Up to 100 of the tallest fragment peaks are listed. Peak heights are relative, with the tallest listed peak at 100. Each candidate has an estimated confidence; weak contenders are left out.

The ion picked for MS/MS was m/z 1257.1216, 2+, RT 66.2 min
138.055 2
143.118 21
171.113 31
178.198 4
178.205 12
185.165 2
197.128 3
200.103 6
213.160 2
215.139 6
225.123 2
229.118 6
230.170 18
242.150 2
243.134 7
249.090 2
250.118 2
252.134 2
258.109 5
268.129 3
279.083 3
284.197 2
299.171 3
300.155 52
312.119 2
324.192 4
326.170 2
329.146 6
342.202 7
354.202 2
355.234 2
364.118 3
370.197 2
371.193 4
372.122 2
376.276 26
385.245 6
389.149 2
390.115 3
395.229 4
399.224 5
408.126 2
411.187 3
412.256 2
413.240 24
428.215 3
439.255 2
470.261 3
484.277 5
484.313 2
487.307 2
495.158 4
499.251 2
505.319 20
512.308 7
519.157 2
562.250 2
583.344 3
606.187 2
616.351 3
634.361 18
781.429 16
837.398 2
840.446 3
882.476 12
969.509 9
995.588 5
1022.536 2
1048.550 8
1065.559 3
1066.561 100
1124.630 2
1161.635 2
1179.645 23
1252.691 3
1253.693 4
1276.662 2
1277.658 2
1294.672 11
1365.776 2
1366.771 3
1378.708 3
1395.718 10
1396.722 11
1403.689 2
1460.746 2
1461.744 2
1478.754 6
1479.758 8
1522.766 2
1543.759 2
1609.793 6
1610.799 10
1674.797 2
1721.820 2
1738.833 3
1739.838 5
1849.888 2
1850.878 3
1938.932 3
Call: AVEIVAQEM(ox)MTDLPSTFEEK(tmt)
Confidence: 55%
Alternative assignments: AVEIVAQEMM(ox)TDLPSTFEEK(tmt) (45%)
Source protein: Sterol carrier protein 2 (Scp2, P32020)
Position in protein: 251-270
Protein's organism: Mus musculus
Ion assignments, taking the likeliest candidate: y1 = 376.28, y2 = 505.32, y3 = 634.36, y4 = 781.43, y5 = 882.48, y6 = 969.51, y7 = 1066.56, y8 = 1179.65, y9 = 1294.67, y10 = 1395.72, y12++ = 837.40, b2 = 171.11, b3 = 300.16, b4 = 413.24, b5 = 512.31, b6 = 583.34, b8 = 840.45, y2-H2O = 487.31, y3-H2O = 616.35, y7-H2O = 1048.55, y8-H2O = 1161.64, y9-H2O = 1276.66, y12-CH4SO = 1609.79, y13-CH4SO = 1738.83, b4-H2O = 395.23, a2 = 143.12, a4 = 385.25, a5 = 484.31, IV-CO internal = 185.17, AQ internal = 200.10, IV internal = 213.16, EI-CO internal = 215.14, EI-H2O internal = 225.12, VE internal = 229.12, EI internal = 243.13, QE internal = 258.11, M(ox)M internal = 279.08, IVA internal = 284.20, VAQ internal = 299.17, VEI-H2O internal = 324.19, DLP internal = 326.17, AQE internal = 329.15, VEI internal = 342.20, EM(ox)M-H2O internal = 390.12, LPST internal = 399.22, EM(ox)M internal = 408.13, IVAQ internal = 412.26, VAQE internal = 428.22, M(ox)MTD internal = 495.16, PSTFE internal = 562.25, cleaved tag = 230.17, y9-H2O isotope = 1277.66, y10 isotope = 1396.72, y12-CH4SO isotope = 1610.80, y13-CH4SO isotope = 1739.84

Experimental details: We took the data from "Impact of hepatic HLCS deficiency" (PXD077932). The sample is from Mus musculus. Sample conditions: run type: fraction series; material: liver; genotype: Hlcs floxed; time: 24 h fasted; tmt mix: eGFP-injected control and iCre-injected Hlcs liver knockout; fraction: 20. Proteolysis was carried out with trypsin. The mass spectrometer used was Orbitrap Fusion Lumos, with HCD as the fragmentation method.